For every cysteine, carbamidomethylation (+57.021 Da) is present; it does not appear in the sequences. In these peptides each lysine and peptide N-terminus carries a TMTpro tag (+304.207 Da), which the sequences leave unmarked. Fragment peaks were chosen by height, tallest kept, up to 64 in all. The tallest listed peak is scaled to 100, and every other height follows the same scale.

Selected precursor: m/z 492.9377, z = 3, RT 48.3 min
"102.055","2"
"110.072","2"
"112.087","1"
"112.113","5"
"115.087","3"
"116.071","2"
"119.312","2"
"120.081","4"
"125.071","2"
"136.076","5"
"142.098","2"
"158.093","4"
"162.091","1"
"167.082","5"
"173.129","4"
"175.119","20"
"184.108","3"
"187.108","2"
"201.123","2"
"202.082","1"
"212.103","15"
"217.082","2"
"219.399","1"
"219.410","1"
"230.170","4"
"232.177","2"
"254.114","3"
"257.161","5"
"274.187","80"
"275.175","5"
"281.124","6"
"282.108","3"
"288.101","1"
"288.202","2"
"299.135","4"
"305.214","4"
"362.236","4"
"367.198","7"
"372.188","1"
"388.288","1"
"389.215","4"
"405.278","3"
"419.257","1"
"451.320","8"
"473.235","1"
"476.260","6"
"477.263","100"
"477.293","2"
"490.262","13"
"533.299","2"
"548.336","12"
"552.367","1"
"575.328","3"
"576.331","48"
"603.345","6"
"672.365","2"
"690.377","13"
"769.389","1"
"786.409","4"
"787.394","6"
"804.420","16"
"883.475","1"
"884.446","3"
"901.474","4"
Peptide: GDVPNSLTDVR
Probability correct: 0.99
PTMs: only the fixed ones; Molecular formula: C56[13C]7H106N16[15N]2O22; Cleavages seen: 10 of 10; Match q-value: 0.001; Residues whose order the peaks leave open: none
Fragment assignments: 175.119 y1, 274.187 y2, 389.215 y3, 490.262 y4, 603.345 y5, 690.377 y6, 804.420 y7, 901.474 y8, 362.236 b1, 477.263 b2, 576.331 b3, 158.093 y1-NH3, 257.161 y2-NH3, 372.188 y3-NH3, 473.235 y4-NH3, 672.365 y6-H2O, 786.409 y7-H2O, 787.394 y7-NH3, 884.446 y8-NH3, 548.336 a3, 173.129 int SL-CO, 184.108 int PN-CO, 201.123 int SL, 202.082 int NS, 212.103 int PN, 217.082 int TD, 281.124 int PNS-H2O, 299.135 int PNS, 112.087 immonium R-NH3, 305.214 whole tag

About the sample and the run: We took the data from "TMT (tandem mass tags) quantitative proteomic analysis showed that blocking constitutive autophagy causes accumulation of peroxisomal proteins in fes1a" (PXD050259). The sample was taken from Arabidopsis thaliana. Conditions of this sample: material: seedlings; medium: MS solid medium. enzyme=trypsin. Instrument and fragmentation method: Q Exactive HF, HCD.